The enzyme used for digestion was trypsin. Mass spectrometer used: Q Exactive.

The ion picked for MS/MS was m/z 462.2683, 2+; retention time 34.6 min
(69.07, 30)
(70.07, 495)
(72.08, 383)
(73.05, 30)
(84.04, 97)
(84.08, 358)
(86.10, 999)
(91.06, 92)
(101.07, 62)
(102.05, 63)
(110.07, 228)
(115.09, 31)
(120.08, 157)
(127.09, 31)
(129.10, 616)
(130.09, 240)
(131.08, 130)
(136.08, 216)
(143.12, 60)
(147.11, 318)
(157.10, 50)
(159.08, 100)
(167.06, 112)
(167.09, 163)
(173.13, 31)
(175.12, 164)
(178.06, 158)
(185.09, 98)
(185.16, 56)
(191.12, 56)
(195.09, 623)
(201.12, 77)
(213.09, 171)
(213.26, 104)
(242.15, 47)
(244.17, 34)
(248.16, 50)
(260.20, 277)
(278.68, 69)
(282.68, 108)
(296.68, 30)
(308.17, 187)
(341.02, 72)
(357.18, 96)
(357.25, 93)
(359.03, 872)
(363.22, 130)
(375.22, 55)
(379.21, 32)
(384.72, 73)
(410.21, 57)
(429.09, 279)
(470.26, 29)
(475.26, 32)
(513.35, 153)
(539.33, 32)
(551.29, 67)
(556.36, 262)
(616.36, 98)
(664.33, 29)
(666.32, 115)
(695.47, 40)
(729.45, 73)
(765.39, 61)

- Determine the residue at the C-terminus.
  Lysine [K].

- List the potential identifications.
  GHIAGIDIK
Confidence: confident, 99%

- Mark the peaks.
  147.11 [y1], 260.20 [y2], 375.22 [y3], 616.36 [y6], 729.45 [y7], 195.09 [b2], 308.17 [b3], 379.21 [b4], 664.33 [b7], 129.10 [y1-H2O], 130.09 [y1-NH3], 167.09 [a2], 242.15 [internal IAG], 357.18 [internal AGID], 84.08 [immonium K-NH3], 86.10 [immonium L/I], 110.07 [immonium H]